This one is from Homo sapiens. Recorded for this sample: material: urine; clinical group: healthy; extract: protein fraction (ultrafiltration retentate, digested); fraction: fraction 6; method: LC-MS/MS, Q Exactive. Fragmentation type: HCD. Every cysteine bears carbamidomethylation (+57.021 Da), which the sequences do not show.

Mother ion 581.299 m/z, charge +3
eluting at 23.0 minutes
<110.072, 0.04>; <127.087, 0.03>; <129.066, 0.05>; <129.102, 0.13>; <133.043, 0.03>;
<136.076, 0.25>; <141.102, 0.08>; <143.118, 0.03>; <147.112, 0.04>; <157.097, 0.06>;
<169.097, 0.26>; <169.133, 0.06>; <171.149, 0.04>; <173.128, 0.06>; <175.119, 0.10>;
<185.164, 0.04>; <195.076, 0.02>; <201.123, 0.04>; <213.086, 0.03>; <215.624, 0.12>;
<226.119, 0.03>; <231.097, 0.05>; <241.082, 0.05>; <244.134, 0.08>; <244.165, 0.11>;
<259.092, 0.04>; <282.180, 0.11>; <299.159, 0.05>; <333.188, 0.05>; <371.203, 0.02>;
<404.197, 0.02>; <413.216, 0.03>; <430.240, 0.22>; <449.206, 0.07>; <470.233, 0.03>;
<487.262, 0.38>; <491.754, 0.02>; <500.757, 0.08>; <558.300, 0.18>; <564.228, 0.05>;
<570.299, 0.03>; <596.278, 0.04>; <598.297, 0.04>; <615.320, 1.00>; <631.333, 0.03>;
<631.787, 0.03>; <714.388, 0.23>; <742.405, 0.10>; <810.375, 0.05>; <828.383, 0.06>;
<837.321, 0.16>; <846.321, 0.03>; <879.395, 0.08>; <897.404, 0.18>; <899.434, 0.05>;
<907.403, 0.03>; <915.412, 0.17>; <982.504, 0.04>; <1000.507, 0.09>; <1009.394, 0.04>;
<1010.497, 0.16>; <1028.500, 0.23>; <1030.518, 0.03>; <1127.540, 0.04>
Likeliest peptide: EEAQRVDSLVGAGPASR
Certainty: very high, 99%
Modified residues: none; Calculated monoisotopic mass: 1740.8755 Da; Share of listed intensity explained: 74%; Bonds covered: 10 of 16; Neutral mass: 1740.875 Da; Order not shown by the fragments: A3-D7, A15-S16
Assigned peaks:
* 129.066 = int GA
* 129.102 = int VG-CO
* 141.102 = int PA-CO
* 157.097 = int VG
* 169.097 = int PA
* 173.128 = int SL-CO
* 175.119 = y_1
* 201.123 = int SL
* 215.624 = y_4++
* 226.119 = int AGP
* 231.097 = a_2
* 241.082 = b_2-H2O
* 244.134 = y_5++
* 259.092 = b_2
* 299.159 = y_7-H2O++
* 333.188 = y_3
* 371.203 = int RVD
* 413.216 = y_4-NH3
* 430.240 = y_4
* 449.206 = b_8-H2O++
* 470.233 = y_5-NH3
* 487.262 = y_5
* 558.300 = y_6
* 596.278 = b_5-H2O
* 598.297 = y_7-NH3
* 615.320 = y_7
* 714.388 = y_8
* 742.405 = y_15++
* 810.375 = b_7-H2O
* 828.383 = b_7
* 897.404 = b_8-H2O
* 915.412 = b_8
* 1000.507 = a_9
* 1010.497 = b_9-H2O
* 1028.500 = b_9